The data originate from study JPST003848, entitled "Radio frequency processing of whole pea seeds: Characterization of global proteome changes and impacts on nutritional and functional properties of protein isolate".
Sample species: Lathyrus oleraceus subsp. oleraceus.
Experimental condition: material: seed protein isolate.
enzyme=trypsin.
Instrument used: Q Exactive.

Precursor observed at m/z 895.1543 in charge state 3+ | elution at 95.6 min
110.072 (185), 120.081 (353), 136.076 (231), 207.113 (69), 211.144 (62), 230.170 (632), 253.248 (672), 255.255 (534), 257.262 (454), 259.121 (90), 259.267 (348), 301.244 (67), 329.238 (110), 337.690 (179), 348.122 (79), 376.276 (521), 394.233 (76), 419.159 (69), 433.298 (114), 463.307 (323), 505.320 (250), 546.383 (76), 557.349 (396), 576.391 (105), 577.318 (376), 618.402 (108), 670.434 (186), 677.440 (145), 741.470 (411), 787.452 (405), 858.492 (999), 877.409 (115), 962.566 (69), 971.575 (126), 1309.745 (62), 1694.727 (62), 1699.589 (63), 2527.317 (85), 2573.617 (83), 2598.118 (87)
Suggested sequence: (tmt)-AEFPLAIATMDAFGGGDLTISK(tmt), probability 90%
Modified residues: a TMT 6/10/11-plex tag on the N-terminus and a TMT 6/10/11-plex tag on K22 | Molecular formula: C116[13C]8H197N25[15N]2O36S | Calculated mass: 2682.4344 Da | Explained intensity: 45% | Observed mass: 2682.441 Da
Assigned peaks:
| m/z | ion |
|---|---|
| 376.276 | y1 |
| 463.307 | y2 |
| 576.391 | y3 |
| 677.440 | y4 |
| 962.566 | y7 |
| 577.318 | b3 |
| 787.452 | b5 |
| 858.492 | b6 |
| 971.575 | b7 |
| 348.122 | TMD internal |
| 419.159 | ATMD internal |
| 120.081 | Imm-F |
| 230.170 | whole tag |